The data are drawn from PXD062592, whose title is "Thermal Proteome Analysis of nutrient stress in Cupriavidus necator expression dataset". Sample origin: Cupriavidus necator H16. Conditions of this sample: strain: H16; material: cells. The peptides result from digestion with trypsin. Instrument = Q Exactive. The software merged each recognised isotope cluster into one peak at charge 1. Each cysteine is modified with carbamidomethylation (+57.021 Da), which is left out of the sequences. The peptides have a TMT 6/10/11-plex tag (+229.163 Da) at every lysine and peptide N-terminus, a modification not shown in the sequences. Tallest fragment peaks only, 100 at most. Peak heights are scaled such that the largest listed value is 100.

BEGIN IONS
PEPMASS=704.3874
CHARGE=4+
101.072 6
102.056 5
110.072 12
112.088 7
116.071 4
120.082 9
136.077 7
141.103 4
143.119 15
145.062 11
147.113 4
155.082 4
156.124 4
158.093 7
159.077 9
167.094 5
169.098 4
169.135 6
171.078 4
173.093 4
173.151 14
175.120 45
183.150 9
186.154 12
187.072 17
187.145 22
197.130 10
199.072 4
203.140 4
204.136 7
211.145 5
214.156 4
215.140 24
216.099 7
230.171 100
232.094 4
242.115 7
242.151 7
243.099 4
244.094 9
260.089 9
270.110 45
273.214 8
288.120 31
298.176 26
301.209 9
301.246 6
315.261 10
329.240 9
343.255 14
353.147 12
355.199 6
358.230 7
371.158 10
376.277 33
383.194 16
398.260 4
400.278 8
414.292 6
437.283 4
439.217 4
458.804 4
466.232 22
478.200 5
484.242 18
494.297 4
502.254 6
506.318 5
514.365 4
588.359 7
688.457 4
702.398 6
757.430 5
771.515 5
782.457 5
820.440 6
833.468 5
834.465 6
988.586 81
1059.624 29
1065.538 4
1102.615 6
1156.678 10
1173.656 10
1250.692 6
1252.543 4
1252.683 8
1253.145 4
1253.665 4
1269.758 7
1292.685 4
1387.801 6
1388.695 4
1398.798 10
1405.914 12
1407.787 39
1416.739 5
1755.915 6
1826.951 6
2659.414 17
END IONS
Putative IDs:
- QKGTDAPIENEAGNGLKNDR [99%]
PTMs: only the fixed ones | Precursor mass error: -1.3 ppm | Intensity explained: 38% | Cleavages seen: 10 of 19 | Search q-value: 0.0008 | Order taken from the database: K2-T4, N10-E11, G13-D19
Marked peaks:
Imm-Q: 101.072
Imm-E: 102.056
Imm-R-17: 112.088
y1-17: 158.093
y1: 175.120
whole tag: 230.171
int TDA-18: 270.110
int TDA: 288.120
b1: 358.230
b4(2+): 437.283
b5: 988.586
b6: 1059.624
y8: 1102.615
b7: 1156.678
y9: 1173.656
b8: 1269.758
b9: 1398.798
y11: 1416.739
y14: 1755.915
y15: 1826.951